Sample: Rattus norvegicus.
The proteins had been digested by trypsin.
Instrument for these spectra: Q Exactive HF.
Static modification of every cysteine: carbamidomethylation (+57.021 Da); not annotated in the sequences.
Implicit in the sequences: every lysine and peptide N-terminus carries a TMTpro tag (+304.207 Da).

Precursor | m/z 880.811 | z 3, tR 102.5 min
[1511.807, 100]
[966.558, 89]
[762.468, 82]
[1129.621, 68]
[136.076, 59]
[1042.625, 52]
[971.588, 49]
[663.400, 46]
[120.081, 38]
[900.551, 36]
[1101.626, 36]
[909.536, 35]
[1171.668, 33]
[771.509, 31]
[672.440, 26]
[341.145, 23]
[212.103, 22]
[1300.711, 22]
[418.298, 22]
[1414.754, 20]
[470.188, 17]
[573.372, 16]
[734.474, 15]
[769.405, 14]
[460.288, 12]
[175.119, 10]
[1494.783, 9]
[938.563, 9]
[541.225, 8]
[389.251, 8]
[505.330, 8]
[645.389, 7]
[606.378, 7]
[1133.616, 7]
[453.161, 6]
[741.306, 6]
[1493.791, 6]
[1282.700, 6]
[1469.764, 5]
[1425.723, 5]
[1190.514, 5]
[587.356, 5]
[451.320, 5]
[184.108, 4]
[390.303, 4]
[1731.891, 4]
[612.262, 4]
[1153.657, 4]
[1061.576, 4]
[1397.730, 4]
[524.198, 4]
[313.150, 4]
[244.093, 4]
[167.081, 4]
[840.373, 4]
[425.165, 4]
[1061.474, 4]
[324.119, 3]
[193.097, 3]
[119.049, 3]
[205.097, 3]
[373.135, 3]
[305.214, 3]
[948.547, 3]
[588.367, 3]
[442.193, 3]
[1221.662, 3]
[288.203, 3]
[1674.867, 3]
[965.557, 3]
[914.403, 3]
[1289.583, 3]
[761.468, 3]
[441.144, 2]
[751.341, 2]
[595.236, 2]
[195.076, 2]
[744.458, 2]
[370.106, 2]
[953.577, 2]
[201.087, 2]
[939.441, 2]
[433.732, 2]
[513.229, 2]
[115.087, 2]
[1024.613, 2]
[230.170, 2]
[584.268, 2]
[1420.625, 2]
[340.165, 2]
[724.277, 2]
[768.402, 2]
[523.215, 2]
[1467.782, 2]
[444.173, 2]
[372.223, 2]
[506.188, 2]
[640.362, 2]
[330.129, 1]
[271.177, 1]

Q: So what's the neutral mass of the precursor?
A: It is 2639.411 Da, since (m/z − 1.00728) × 3 gives that value.

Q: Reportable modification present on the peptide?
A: Modifications to report: none.

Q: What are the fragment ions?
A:
mz,ion
175.119,y1
288.203,y2
389.251,y3
460.288,y4
573.372,y5
672.440,y6
771.509,y7
900.551,y8
971.588,y9
1042.625,y10
1171.668,y11
1300.711,y12
1414.754,y13
1511.807,y14
1674.867,y15
1731.891,y16
418.298,b1
505.330,b2
606.378,b3
663.400,b4
762.468,b5
909.536,b6
966.558,b7
1129.621,b8
1469.764,b11
271.177,y2-NH3
372.223,y3-NH3
953.577,y9-H2O
1024.613,y10-H2O
1153.657,y11-H2O
1282.700,y12-H2O
1397.730,y13-NH3
1493.791,y14-H2O
1494.783,y14-NH3
588.367,b3-H2O
645.389,b4-H2O
744.458,b5-H2O
948.547,b7-H2O
390.303,a1
734.474,a5
938.563,a7
1101.626,a8
184.108,PN-CO internal
201.087,EA internal
205.097,FG internal
212.103,PN internal
244.093,NE internal
330.129,EEA internal
341.145,PNE internal
373.135,NEE internal
444.173,NEEA internal
470.188,PNEE internal
541.225,PNEEA internal
612.262,PNEEAA internal
120.081,immonium F
136.076,immonium Y
305.214,cleaved tag

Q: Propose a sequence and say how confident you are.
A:
1. ISTGVFGYPNEEAAEVVLATLR [high]

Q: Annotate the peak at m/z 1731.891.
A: The ion y16 accounts for m/z 1731.891: the last 16 residues (GYPNEEAAEVVLATLR), charge 1+.

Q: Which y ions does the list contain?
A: y1, y2, y3, y4, y5, y6, y7, y8, y9, y10, y11, y12, y13, y14, y15 and y16.

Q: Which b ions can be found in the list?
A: b1, b2, b3, b4, b5, b6, b7, b8 and b11.

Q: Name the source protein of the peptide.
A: ADP-ribose glycohydrolase MACROD1 (Macrod1, Q8K4G6), residues 200 to 221.